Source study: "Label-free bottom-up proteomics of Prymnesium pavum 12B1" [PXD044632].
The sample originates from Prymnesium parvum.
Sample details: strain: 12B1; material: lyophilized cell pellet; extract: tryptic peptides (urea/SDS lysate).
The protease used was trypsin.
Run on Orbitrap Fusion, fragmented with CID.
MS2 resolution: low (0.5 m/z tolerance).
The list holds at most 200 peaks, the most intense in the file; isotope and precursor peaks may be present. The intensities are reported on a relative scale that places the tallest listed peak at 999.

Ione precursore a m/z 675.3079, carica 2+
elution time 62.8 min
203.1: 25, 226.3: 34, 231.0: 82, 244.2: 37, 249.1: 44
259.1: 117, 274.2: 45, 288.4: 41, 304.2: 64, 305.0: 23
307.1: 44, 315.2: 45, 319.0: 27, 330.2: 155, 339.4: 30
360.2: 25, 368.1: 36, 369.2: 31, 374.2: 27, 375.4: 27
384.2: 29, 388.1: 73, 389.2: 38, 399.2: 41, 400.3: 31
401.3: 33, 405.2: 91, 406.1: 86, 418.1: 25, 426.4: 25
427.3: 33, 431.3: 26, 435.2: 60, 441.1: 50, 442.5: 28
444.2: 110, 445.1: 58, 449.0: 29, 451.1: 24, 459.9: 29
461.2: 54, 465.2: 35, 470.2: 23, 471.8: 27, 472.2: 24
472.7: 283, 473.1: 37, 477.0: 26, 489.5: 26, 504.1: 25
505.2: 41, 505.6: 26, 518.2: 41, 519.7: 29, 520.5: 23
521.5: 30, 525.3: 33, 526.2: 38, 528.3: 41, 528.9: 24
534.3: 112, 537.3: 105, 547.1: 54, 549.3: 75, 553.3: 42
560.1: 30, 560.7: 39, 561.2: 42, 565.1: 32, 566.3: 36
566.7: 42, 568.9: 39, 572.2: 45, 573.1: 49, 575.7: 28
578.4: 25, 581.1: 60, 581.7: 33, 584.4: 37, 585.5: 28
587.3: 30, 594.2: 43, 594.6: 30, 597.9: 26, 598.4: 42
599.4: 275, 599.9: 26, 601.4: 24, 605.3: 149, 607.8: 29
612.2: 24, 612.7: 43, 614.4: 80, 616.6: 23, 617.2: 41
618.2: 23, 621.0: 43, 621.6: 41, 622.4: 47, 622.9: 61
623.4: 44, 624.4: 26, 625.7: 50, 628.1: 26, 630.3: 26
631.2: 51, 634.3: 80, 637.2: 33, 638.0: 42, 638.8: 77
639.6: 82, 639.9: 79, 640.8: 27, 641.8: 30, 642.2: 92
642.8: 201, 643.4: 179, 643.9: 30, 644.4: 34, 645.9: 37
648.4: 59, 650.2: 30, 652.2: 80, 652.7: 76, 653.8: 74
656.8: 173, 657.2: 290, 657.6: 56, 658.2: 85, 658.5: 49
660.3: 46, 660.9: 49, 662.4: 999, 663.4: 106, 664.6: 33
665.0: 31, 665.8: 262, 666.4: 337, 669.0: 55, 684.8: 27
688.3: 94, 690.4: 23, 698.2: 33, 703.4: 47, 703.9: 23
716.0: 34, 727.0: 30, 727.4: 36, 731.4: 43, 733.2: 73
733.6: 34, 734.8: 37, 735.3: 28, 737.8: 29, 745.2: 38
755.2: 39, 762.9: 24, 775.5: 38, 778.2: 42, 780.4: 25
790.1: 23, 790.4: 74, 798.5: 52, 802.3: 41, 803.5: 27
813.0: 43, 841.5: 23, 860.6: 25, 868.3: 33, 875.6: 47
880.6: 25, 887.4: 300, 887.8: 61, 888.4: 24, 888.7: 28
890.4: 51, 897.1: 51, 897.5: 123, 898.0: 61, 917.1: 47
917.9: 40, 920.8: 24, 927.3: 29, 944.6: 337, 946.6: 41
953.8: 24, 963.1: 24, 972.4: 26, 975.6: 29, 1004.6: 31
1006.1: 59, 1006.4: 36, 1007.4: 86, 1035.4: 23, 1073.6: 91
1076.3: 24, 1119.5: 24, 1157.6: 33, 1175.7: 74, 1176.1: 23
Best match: EFEGPGAGAEMVR
Reliability: near certain, 99%
Could also be: none found
Molecular formula: C57H88N16O20S
Theoretical neutral mass: 1348.6082 Da
Intensity explained: 30%
Protein: C2 domain-containing protein (AB1Y20_005432, A0AB34J675)
Protein positions: 543-555
Measured neutral mass: 1348.601 Da
Fragment annotation: 259.1: b2-H2O | 274.2: y2 | 405.2: y3 | 444.2: y9^2 | 472.7: y10^2 | 534.3: y4 | 537.3: y11^2 | 599.4: b6-H2O | 605.3: y5 | 662.4: y6 | 663.4: y6 isotope | 666.4: precursor-H2O^2 | 688.3: b7 | 790.4: y8 | 887.4: y9 | 944.6: y10 | 1073.6: y11